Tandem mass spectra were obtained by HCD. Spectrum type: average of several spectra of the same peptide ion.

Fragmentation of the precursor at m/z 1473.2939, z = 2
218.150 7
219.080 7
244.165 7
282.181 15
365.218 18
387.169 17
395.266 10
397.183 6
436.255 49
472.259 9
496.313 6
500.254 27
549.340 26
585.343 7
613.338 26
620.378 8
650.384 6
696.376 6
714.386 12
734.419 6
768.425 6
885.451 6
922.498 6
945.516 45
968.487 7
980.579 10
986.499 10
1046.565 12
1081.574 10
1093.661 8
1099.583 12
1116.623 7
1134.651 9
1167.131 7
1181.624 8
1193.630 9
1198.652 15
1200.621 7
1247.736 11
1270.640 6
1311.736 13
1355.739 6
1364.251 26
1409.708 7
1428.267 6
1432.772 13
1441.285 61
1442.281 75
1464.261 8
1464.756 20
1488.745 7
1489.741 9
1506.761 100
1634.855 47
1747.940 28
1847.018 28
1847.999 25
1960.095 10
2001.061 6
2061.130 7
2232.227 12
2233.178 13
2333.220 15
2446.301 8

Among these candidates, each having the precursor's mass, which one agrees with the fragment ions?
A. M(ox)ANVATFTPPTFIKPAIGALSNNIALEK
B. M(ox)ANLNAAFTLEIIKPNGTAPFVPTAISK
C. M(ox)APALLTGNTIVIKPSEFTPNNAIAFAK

It's C: M(ox)APALLTGNTIVIKPSEFTPNNAIAFAK. Ion types: b and y; matched: 3 for A, 3 for B and 29 for C.

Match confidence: 0.99
Fragment ions: y2 218.150, y3 365.218, y4 436.255, y5 549.340, y6 620.378, y7 734.419, y9 945.516, y10 1046.565, y11 1193.630, y13 1409.708, y14 1506.761, y15 1634.855, y16 1747.940, y17 1847.018, y18 1960.095, y19 2061.130, y22 2+ 1167.131, y26 2+ 1364.251, b2 219.080, b4 387.169, b5 500.254, b6 613.338, b7 714.386, b9 885.451, b10 986.499, b11 1099.583, b12 1198.652, b13 1311.736, b19 2001.061, y14-H2O 1488.745, y14-NH3 1489.741, b7-CH4SO 650.384, b7-H2O 696.376, b10-CH4SO 922.498, b10-H2O 968.487, b11-H2O 1081.574, b12-CH4SO 1134.651, b12-NH3 1181.624, b13-CH4SO 1247.736, a5 472.259, a6 585.343, precursor-CH4SO 2+ 1441.285, int(PAL) 282.181, int(PALL) 395.266, int(PNNA) 397.183, int(PALLT) 496.313, y17 iso1 1847.999